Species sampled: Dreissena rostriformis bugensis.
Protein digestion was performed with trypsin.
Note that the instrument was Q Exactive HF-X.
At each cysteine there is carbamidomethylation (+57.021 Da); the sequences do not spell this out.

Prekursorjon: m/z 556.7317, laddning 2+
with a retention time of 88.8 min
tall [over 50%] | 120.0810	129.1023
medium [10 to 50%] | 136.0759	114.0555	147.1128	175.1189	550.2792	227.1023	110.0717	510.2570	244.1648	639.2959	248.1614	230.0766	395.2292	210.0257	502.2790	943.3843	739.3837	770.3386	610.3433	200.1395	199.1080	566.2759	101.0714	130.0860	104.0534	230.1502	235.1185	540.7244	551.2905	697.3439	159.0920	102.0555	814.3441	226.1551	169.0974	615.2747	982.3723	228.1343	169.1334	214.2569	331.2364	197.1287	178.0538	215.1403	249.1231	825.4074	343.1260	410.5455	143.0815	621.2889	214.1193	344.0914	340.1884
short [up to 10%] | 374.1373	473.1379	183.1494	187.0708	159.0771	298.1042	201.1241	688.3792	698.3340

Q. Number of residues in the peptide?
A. 9 residues in total.

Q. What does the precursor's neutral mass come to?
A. Neutral mass = 2 × (m/z − 1.00728) = 1111.449 Da.

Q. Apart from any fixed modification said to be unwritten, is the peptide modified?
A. Yes. Present: acetylation on the N-terminus.

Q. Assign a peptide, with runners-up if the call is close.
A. [Acetyl]-ADNMEDFTK
Confidence in the match: 0.99

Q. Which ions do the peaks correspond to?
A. 102.0555 (Imm-E), 104.0534 (Imm-M), 114.0555 (b1), 120.0810 (Imm-F), 129.1023 (y1-18), 130.0860 (y1-17), 147.1128 (y1), 230.1502 (y2-18), 248.1614 (y2), 343.1260 (b3), 395.2292 (y3), 510.2570 (y4), 621.2889 (y5-18), 639.2959 (y5), 770.3386 (y6), 982.3723 (y8-17)

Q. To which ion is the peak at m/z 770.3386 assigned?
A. What appears at m/z 770.3386 is y6, namely the last 6 residues (MEDFTK), charge 1+.

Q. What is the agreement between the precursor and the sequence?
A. Calculated m/z 556.7319 implies an error of -0.3 ppm.

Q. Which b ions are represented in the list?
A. b1 and b3.